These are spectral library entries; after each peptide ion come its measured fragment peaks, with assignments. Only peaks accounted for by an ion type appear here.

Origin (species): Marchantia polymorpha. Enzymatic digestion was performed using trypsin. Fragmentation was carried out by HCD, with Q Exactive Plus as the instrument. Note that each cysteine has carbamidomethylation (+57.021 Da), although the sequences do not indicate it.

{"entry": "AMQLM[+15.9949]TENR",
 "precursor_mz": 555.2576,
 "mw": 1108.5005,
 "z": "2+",
 "peakList": [[101.071,70,"Q immonium"],[104.053,14,"M immonium"],[175.090,100,"a2"],[175.118,12,"y1"],[203.085,39,"b2"],[214.154,9,"internal QL-CO"],[242.149,5,"internal QL"],[260.104,17,"internal MQ"],[272.135,3,"y2-NH3"],[289.161,29,"y2"],[301.648,4,"y5-CH4SO++"],[303.147,3,"a3"],[324.642,5,"y5-H2O++"],[331.143,39,"b3"],[333.646,8,"y5++"],[390.189,4,"y6++"],[416.232,4,"a4"],[418.204,17,"y3"],[444.225,9,"b4"],[445.212,57,"y7-H2O++"],[454.217,5,"y7++"],[501.239,7,"y4-H2O"],[502.220,17,"y4-NH3"],[519.252,59,"y4"],[519.740,5,"y8++"],[523.257,3,"p-CH4SO++"],[546.256,3,"p-H2O++"],[546.740,3,"p-NH3++"],[602.288,33,"y5-CH4SO"],[666.285,58,"y5"],[715.372,48,"y6-CH4SO"],[761.352,3,"y6-H2O"],[779.369,77,"y6"],[843.431,34,"y7-CH4SO"],[889.414,6,"y7-H2O"],[890.402,20,"y7-NH3"],[907.429,51,"y7"]]}
Conf.: confident

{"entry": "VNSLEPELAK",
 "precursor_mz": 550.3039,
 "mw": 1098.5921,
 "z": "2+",
 "peakList": [[102.055,4,"E immonium"],[129.102,14,"y1-H2O"],[130.086,10,"y1-NH3"],[147.113,14,"y1"],[174.087,4,"internal NS-CO"],[186.123,12,"a2"],[197.092,24,"b2-NH3"],[199.107,4,"internal EP-CO"],[201.123,12,"y2-NH3"],[202.082,10,"internal NS"],[214.118,58,"b2"],[218.150,12,"y2"],[227.102,8,"internal EP"],[283.139,18,"b3-H2O"],[284.124,6,"b3-NH3"],[297.154,5,"internal NSL-H2O"],[301.151,20,"b3"],[315.167,4,"internal NSL"],[330.165,5,"internal SLE"],[331.233,9,"y3"],[340.186,12,"internal LEP"],[411.222,8,"internal PELA"],[444.208,4,"internal NSLE"],[491.763,10,"y9-H2O++"],[557.328,100,"y5"],[668.361,23,"y6-H2O"],[686.371,39,"y6"],[752.342,4,"b7-NH3"],[799.456,26,"y7"],[868.478,4,"y8-H2O"],[886.486,82,"y8"],[982.510,4,"y9-H2O"],[983.508,9,"y9-NH3"],[1000.529,21,"y9"]]}
Conf.: confident

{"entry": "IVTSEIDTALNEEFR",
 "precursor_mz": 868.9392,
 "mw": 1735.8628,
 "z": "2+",
 "peakList": [[102.055,5,"E immonium"],[120.080,3,"F immonium"],[161.091,3,"internal TS-CO"],[171.075,10,"internal TS-H2O"],[175.118,9,"y1"],[185.164,66,"a2"],[189.086,9,"internal TS"],[199.071,3,"internal SE-H2O"],[201.122,8,"internal VT"],[213.159,60,"b2"],[215.138,4,"internal EI-CO"],[217.081,6,"internal SE"],[243.133,4,"internal EI"],[296.196,5,"b3-H2O"],[300.118,21,"internal TSE-H2O"],[312.153,4,"internal SEI-H2O"],[314.206,16,"b3"],[318.128,20,"internal TSE"],[322.186,14,"y2"],[330.164,6,"internal SEI"],[383.228,10,"b4-H2O"],[401.239,3,"b4"],[417.196,5,"internal VTSE"],[431.212,15,"internal TSEI"],[451.228,10,"y3"],[502.287,5,"a5"],[512.271,16,"b5-H2O"],[530.281,19,"b5"],[580.268,7,"y4"],[625.348,3,"b6-H2O"],[643.359,3,"b6"],[677.287,3,"y5-NH3"],[694.313,30,"y5"],[753.849,4,"y13-H2O++"],[807.395,38,"y6"],[859.923,5,"p-H2O++"],[878.433,33,"y7"],[912.457,3,"b9-H2O"],[979.480,43,"y8"],[1076.497,7,"y9-H2O"],[1077.472,4,"y9-NH3"],[1094.506,100,"y9"],[1189.572,3,"y10-H2O"],[1207.591,68,"y10"],[1336.632,23,"y11"],[1423.664,32,"y12"],[1524.709,60,"y13"]]}
Conf.: confident